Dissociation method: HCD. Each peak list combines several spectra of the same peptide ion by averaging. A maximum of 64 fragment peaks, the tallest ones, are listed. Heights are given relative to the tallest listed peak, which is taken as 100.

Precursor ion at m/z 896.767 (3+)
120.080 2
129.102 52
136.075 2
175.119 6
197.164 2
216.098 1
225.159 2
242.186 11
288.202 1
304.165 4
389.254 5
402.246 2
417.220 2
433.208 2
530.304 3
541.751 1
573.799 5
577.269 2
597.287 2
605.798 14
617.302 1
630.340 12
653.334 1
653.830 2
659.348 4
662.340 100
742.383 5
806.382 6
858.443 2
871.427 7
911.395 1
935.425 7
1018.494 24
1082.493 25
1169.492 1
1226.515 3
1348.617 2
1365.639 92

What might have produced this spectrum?
  DNTRMTLDDFRIKFEM[+15.9949]EQNLR - 0.99

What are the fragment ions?
imm(F) (120.08), y1 (175.12), internal-NT (216.10), internal-IK (242.19), y2 (288.20), internal-IKF (389.25), y3 (402.25), y4 (530.30), y8 2+ (541.75), y9-CH4SO 2+ (573.80), y9-NH3 2+ (597.29), y9 2+ (605.80), y10-CH4SO 2+ (630.34), y10-H2O 2+ (653.33), y10-NH3 2+ (653.83), y5 (659.35), y10 2+ (662.34), y6-CH4SO (742.38), y6 (806.38), y7-CH4SO (871.43), y7 (935.43), y8-CH4SO (1018.49), y8 (1082.49)